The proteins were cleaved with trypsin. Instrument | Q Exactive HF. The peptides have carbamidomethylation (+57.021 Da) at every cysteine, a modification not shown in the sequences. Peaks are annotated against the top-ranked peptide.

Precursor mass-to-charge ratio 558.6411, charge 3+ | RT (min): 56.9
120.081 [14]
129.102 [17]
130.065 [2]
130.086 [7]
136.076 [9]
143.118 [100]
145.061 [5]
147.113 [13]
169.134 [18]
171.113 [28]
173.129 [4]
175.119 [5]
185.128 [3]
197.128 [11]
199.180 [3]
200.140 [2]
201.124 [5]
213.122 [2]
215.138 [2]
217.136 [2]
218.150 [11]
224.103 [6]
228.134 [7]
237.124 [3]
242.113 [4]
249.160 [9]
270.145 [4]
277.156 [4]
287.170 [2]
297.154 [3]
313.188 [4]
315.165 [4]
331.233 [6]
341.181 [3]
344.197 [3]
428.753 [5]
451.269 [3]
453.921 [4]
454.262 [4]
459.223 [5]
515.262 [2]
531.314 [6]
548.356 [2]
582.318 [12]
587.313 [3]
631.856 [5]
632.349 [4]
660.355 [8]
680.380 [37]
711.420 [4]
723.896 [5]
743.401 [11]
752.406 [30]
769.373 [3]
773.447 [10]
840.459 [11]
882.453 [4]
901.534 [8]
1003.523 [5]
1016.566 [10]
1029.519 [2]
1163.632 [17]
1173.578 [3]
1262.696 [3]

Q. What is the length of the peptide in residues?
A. A total of 16 residues.

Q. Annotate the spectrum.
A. y1 (147.113), y2 (218.150), y3 (331.233), y5 (531.314), y6 (660.355), y7 (773.447), y8 (901.534), y8 2+ (451.269), y9 (1016.566), y10 (1163.632), y10 2+ (582.318), y11 (1262.696), y11 2+ (631.856), y12 2+ (680.380), y13 2+ (723.896), y14 2+ (752.406), b2 (171.113), b3 (228.134), b4 (315.165), y1-H2O (129.102), y1-NH3 (130.086), y2-NH3 (201.124), y14-H2O 2+ (743.401), b4-H2O (297.154), a2 (143.118), a3 (200.140), a4 (287.170), int(GS) (145.061), int(PV-CO) (169.134), int(LA) (185.128), int(PV) (197.128), int(GSP-H2O) (224.103), int(GSP) (242.113), int(GSPV) (341.181), int(PVF) (344.197), int(PVFD) (459.223), imm. F (120.081)

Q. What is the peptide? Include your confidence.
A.
1) GLGSPVFDKLEAELAK [0.95]